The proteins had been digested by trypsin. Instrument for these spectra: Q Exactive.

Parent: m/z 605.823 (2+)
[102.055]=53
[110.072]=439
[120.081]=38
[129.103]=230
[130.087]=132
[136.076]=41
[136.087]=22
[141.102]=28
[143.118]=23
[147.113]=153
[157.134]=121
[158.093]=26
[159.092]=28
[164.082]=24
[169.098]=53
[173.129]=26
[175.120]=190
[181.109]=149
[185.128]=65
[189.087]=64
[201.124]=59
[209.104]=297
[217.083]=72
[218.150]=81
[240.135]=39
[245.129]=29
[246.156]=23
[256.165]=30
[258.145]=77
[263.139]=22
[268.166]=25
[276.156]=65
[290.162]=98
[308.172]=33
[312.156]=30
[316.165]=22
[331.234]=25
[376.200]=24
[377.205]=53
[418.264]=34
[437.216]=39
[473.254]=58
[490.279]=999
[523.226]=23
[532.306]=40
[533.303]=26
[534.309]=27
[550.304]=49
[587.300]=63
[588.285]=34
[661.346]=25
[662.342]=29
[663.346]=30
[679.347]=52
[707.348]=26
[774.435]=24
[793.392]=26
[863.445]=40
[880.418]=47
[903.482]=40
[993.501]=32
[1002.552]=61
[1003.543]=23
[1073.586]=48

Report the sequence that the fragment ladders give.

Charge 2+ and m/z 605.823 put the neutral mass of the precursor at 1209.631 Da.

With water plus a proton (19.018) as the starting point, the y ladder from the C-terminus reads:
y1 147.113: +128.095 = K
y2 218.150: +71.037 = A
y3 331.234: +113.084 = L/I
y4 418.264: +87.030 = S
y5 532.306: +114.042 = N
y6 661.346: +129.040 = E
y7 774.435: +113.089 = L/I
y8 903.482: +129.047 = E
y9 1002.552: +99.070 = V
y10 1073.586: +71.034 = A
Step from the final y ion to the whole peptide (MH+): 137.05 = H

b ladder, read from the N-terminal end, beginning with a proton (1.007):
b2 209.104: +208.097 = perhaps A + H (order unknown)
b3 308.172: +99.068 = V
b4 437.216: +129.044 = E
b5 550.304: +113.088 = L/I
b6 679.347: +129.043 = E
b7 793.392: +114.045 = N
b8 880.418: +87.026 = S
b9 993.501: +113.083 = L/I
Going from the last b ion to the whole peptide (MH+ minus water): 199.13 = perhaps A + K (order unknown)

The assignment is HAVELENSLAK, and calculation gives its mass as 1209.635 Da. These steps cannot tell L from I.

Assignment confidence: secure, 99%
Peak identities: 147.113 = y1 | 218.150 = y2 | 331.234 = y3 | 418.264 = y4 | 532.306 = y5 | 661.346 = y6 | 774.435 = y7 | 903.482 = y8 | 1002.552 = y9 | 1073.586 = y10 | 209.104 = b2 | 308.172 = b3 | 437.216 = b4 | 550.304 = b5 | 679.347 = b6 | 793.392 = b7 | 880.418 = b8 | 993.501 = b9 | 129.103 = y1-H2O | 130.087 = y1-NH3 | 201.124 = y2-NH3 | 258.145 = y5-NH3(2+) | 290.162 = b3-H2O | 181.109 = a2 | 157.134 = int. LA-CO | 185.128 = int. LA | 102.055 = E immonium | 110.072 = H immonium